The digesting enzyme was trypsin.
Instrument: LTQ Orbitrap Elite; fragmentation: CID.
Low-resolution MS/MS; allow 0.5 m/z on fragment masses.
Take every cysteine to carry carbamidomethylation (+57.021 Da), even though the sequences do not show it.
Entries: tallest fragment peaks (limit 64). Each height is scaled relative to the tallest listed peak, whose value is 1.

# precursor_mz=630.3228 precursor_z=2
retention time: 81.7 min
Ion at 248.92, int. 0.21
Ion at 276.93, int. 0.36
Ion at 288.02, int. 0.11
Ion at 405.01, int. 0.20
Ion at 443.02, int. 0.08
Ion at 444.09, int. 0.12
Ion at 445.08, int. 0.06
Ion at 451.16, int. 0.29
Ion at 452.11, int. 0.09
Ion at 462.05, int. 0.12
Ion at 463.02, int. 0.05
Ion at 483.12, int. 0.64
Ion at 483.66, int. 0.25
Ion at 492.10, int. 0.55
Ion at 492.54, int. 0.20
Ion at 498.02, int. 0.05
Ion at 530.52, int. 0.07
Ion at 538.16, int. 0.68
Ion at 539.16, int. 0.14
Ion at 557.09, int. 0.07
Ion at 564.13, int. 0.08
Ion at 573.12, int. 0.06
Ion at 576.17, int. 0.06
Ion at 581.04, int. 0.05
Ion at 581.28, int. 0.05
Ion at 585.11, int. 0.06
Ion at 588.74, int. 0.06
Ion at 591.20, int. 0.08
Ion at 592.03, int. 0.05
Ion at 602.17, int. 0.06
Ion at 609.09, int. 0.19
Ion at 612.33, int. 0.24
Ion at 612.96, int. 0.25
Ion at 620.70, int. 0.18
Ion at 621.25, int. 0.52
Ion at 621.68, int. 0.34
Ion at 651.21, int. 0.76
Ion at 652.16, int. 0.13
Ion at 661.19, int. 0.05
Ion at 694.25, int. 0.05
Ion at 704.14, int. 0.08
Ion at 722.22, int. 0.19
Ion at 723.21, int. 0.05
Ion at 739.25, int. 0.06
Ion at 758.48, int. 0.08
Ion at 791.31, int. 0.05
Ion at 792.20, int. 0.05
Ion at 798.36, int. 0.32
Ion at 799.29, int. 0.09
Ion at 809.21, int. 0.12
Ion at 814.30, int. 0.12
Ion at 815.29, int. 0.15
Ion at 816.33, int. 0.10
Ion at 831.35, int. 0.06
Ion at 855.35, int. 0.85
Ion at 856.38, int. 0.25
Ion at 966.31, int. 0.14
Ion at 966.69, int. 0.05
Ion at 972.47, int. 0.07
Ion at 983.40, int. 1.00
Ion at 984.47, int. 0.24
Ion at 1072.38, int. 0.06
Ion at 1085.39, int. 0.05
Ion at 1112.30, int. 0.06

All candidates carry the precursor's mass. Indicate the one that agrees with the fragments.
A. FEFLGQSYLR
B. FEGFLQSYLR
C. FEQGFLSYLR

FEQGFLSYLR (C). The b and y ion matches total 13 for A, 12 for B and 18 for C.

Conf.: secure
Assigned peaks: a2 (248.92), b2 (276.93), y2 (288.02), b3 (405.01), b4-18 (444.09), y3 (451.16), y3 13C (452.11), b4 (462.05), b4 13C (463.02), y8^2 (492.10), y4 (538.16), y4 13C (539.16), b5-18 (591.20), b5 (609.09), p-18^2 (621.25), y5 (651.21), y5 13C (652.16), a6 (694.25), b6-18 (704.14), b6 (722.22), b6 13C (723.21), b7-18 (791.31), y6 (798.36), y6 13C (799.29), b7 (809.21), y7 (855.35), y7 13C (856.38), y8-17 (966.31), b8 (972.47), y8 (983.40), y8 13C (984.47), b9 (1085.39)